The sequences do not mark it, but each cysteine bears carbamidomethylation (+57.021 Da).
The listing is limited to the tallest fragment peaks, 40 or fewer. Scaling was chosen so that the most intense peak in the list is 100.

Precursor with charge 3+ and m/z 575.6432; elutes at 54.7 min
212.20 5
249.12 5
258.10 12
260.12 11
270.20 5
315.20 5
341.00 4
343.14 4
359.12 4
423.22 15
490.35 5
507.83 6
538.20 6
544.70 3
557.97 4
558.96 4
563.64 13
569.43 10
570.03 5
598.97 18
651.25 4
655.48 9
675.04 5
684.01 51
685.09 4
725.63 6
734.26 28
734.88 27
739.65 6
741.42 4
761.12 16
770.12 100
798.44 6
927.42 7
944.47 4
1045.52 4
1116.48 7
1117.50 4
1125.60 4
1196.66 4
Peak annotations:
260.12	y2+ +LK
423.22	y3+ +Y
212.20	y3++
538.20	y4+ +D
651.25	y5+ +L
1125.60	y8+ +K[+70.0419]EF
563.64	y8++
1196.66	y9+ +A
598.97	y9++
655.48	y10++ +L
684.01	y11++ +G
734.26	y12++ +T
770.12	y13++ +A
258.10	b3+ +GEA
359.12	b4+ +T
761.12	y13-H2O++
Matches:
  GEATGLAK[+70.0419]EFLDYLK 0.60
Neutral mass: 1723.908 Da

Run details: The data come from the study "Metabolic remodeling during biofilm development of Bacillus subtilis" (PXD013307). Sample species: Bacillus subtilis subsp. subtilis NCIB 3610 = ATCC 6051 = DSM 10. The sample: strain: NCIB 3610; material: pellicle biofilm cells; time: 28 h. The proteins underwent trypsin digestion. MS/MS fragmentation: HCD. Low-resolution MS/MS; allow 0.5 m/z on fragment masses.